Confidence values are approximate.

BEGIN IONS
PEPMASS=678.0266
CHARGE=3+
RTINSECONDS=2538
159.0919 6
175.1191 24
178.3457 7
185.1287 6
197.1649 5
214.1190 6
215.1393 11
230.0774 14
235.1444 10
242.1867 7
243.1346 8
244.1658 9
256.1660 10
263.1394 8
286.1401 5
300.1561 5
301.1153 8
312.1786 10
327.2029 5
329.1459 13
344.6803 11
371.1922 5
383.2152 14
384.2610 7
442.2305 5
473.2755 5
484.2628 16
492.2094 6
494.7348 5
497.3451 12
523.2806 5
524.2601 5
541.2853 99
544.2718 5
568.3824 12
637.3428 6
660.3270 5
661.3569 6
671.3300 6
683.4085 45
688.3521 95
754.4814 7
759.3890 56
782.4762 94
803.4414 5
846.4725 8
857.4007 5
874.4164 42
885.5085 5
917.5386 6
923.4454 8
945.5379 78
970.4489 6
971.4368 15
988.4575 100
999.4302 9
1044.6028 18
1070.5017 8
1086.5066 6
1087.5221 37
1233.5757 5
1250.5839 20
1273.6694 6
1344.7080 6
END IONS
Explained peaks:
m/z 175.1191: y1
m/z 185.1287: int. LA
m/z 214.1190: int. VN
m/z 230.0774: int. ND
m/z 235.1444: int. VY-CO
m/z 242.1867: b2
m/z 256.1660: int. LAA
m/z 263.1394: int. VY
m/z 286.1401: int. ADV
m/z 300.1561: int. LAD
m/z 301.1153: int. NDA
m/z 312.1786: y2
m/z 327.2029: int. AALA
m/z 329.1459: int. VND
m/z 344.6803: y6²⁺
m/z 371.1922: y7-H2O²⁺
m/z 383.2152: y3
m/z 384.2610: b4
m/z 473.2755: b9²⁺
m/z 484.2628: y4
m/z 492.2094: int. YVND
m/z 494.7348: y9²⁺
m/z 497.3451: b5
m/z 524.2601: y5-NH3
m/z 541.2853: y5
m/z 544.2718: y10²⁺
m/z 568.3824: b6
m/z 637.3428: b12²⁺
m/z 671.3300: y6-NH3
m/z 683.4085: b7
m/z 688.3521: y6
m/z 754.4814: a8
m/z 759.3890: y7
m/z 782.4762: b8
m/z 874.4164: y8
m/z 945.5379: b9
m/z 970.4489: y9-H2O
m/z 971.4368: y9-NH3
m/z 988.4575: y9
m/z 1044.6028: b10
m/z 1070.5017: y10-NH3
m/z 1087.5221: y10
m/z 1233.5757: y11-NH3
m/z 1250.5839: y11
m/z 1273.6694: b12
m/z 1344.7080: b13
ID: KLAALADVYVNDAFGTAHR, probability 99%
Elemental formula: C91H142N26O27
Calculated mass: 2031.0538 Da
Precursor mass error: +2.1 ppm
Measured neutral mass: 2031.058 Da

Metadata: Source organism: Arabidopsis thaliana. Sample details: material: whole seedlings; time: 11 days old. Digestion protease: trypsin. Run on Orbitrap Fusion Lumos, fragmented with HCD.